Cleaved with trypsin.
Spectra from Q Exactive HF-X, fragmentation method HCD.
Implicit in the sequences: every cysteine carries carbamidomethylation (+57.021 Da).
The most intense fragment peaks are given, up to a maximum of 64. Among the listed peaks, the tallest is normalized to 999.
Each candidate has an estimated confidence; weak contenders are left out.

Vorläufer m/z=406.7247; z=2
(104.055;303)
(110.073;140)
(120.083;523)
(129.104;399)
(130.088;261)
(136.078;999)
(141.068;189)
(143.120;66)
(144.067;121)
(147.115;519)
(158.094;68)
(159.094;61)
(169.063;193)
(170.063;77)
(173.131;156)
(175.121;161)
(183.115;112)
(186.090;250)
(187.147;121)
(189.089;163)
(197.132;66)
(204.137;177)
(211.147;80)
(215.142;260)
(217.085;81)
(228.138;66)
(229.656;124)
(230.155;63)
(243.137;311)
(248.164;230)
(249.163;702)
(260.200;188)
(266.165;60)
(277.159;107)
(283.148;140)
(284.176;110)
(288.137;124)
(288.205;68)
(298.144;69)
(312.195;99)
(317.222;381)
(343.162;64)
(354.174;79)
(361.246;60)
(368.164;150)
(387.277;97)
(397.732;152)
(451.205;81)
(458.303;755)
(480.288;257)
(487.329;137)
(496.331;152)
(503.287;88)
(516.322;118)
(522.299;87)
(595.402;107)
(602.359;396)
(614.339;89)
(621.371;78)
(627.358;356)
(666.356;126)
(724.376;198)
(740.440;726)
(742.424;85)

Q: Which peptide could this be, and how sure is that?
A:
  ANFYGLK | fairly confident

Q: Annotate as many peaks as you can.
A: 120.083 (imm F), 129.104 (y1-H2O), 130.088 (y1-NH3), 136.078 (imm Y), 147.115 (y1), 158.094 (a2), 169.063 (b2-NH3), 186.090 (b2), 260.200 (y2), 317.222 (y3), 368.164 (int(FYG)), 480.288 (y4), 627.358 (y5), 724.376 (y6-NH3)

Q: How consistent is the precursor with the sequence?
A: The m/z calculates to 406.7187, so the error is +14.8 ppm.

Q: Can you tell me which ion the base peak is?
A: The signal at m/z 136.078 corresponds to imm Y, namely the immonium ion of tyrosine.

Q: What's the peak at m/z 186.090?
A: The identity of the m/z 186.090 peak is b2: the first 2 residues (AN), charge 1+.

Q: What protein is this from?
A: DNA topoisomerase 1 (topA, A0AAW8RFP7, Carnobacterium divergens), residues 207 to 213.